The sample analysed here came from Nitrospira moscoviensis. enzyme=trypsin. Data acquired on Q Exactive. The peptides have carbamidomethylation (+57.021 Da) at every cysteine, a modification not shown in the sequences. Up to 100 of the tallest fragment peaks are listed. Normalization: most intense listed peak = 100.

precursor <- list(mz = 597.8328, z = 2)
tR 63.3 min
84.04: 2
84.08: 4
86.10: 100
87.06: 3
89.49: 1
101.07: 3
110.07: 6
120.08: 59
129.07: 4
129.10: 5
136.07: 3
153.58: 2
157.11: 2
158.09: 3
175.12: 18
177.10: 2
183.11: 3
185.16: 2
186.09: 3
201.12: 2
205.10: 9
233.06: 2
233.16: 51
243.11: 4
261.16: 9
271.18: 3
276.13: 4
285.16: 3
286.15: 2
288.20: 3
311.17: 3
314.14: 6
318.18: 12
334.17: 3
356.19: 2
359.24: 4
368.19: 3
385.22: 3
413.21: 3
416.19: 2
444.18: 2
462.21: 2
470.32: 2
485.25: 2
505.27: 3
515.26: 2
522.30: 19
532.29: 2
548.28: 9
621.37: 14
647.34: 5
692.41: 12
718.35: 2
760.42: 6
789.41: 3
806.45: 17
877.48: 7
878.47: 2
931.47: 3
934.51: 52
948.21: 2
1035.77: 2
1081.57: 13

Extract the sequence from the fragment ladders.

The precursor appears at m/z 597.8328 with charge 2+; its neutral mass is 1193.651 Da.

y-ion series, C-terminus onward, starting at 19.018 (water plus a proton):
y1 175.12: +156.10 = R
y2 288.20: +113.08 = L/I
y3 359.24: +71.04 = A
y4 522.30: +163.06 = Y
y5 621.37: +99.07 = V
y6 692.41: +71.04 = A
y7 806.45: +114.04 = N
y8 877.48: +71.03 = A
y9 934.51: +57.03 = G
y10 1081.57: +147.06 = F
From the final y ion to the whole peptide (MH+): 113.09 = L/I

b series | from N-terminus | start H+ (1.007):
b2 261.16: +260.15 = a mass that would fit F + L/I
b3 318.18: +57.02 = G

The match is IFGANAVYAIR (calculated mass 1193.656 Da). Note that the steps do not separate L from I.

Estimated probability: 0.99
Annotated peaks: 86.10 L/I immonium; 87.06 N immonium; 101.07 internal GA-CO; 120.08 F immonium; 129.07 internal GA; 136.07 Y immonium; 157.11 y1-H2O; 158.09 y1-NH3; 175.12 y1; 177.10 internal FG-CO; 186.09 internal AN; 205.10 internal FG; 233.16 a2; 243.11 internal GAN; 261.16 b2; 271.18 y2-NH3; 276.13 internal FGA; 285.16 internal NAV; 288.20 y2; 314.14 internal GANA; 318.18 b3; 334.17 internal AVY; 356.19 internal ANAV; 359.24 y3; 485.25 b5-H2O; 505.27 y4-NH3; 522.30 y4; 621.37 y5; 692.41 y6; 806.45 y7; 877.48 y8; 934.51 y9; 1081.57 y10